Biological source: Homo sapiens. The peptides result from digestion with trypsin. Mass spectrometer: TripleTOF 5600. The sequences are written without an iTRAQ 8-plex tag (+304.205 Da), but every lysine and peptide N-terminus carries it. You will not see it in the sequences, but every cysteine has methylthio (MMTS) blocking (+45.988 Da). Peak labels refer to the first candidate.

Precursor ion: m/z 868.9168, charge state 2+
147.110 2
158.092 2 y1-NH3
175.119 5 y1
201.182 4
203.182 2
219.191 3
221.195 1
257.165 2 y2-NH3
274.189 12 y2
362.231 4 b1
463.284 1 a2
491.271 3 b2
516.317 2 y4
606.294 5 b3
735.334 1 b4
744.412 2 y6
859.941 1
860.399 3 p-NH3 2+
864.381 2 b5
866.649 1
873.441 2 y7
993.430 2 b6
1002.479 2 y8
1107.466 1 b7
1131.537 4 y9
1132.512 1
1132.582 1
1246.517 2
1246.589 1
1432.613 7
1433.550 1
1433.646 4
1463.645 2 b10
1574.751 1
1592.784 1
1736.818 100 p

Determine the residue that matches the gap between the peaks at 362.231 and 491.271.
The gap amounts to 129.040; the matching residue is glutamate (E) at residue mass 129.043.

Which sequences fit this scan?
GEDEEENNLEVR (confidence 99%)